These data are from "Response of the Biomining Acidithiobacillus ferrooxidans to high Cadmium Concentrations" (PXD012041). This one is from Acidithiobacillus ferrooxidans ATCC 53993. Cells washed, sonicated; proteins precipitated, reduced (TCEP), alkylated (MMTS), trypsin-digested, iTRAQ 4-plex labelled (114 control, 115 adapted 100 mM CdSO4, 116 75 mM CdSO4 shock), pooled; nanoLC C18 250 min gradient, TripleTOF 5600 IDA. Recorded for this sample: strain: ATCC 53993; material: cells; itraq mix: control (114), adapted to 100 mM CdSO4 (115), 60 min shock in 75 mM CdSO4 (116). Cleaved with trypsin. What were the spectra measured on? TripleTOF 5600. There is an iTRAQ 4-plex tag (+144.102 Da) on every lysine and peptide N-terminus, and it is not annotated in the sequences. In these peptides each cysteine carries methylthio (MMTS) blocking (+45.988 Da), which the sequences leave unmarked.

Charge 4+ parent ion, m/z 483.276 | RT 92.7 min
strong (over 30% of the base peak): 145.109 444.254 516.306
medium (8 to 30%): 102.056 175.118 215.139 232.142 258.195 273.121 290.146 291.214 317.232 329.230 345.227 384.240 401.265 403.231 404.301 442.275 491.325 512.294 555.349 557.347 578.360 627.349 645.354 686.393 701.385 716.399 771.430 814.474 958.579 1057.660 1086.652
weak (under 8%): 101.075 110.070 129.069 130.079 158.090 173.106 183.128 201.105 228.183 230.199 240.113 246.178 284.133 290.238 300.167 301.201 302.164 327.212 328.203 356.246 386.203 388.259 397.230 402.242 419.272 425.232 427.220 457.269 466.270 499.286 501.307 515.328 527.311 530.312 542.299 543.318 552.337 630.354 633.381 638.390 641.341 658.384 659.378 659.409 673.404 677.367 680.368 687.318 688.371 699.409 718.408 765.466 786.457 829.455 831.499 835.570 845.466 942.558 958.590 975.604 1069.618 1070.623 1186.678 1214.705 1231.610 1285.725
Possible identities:
* LADLEKQQAEILDR: almost certain, 99%
PTMs: only the fixed ones | Elemental formula: C78[13C]6H144N22[15N]2O27 | Bond coverage: 13 of 13 | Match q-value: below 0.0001 | From protein: Uncharacterized protein (DN052_08180, A0A2W1K453) | Protein positions: 16-29 | Organism: Acidithiobacillus ferrooxidans | Order taken from the database: none
Peak assignments: 102.056 imm E; 145.109 intact tag; 158.090 y_1-NH3; 175.118 y_1; 230.199 a_1; 258.195 b_1; 273.121 y_2-NH3; 290.146 y_2; 329.230 b_2; 386.203 y_3-NH3; 401.265 int. KQ; 403.231 y_3; 444.254 b_3; 499.286 y_4-NH3; 515.328 int. LEK; 516.306 y_4; 557.347 b_4; 627.349 y_5-H2O; 630.354 int. DLEK; 645.354 y_5; 686.393 b_5; 716.399 y_6; 958.579 b_6; 1069.618 b_7-NH3; 1070.623 b_7-NH3 M+1; 1086.652 b_7; 1214.705 b_8; 1285.725 b_9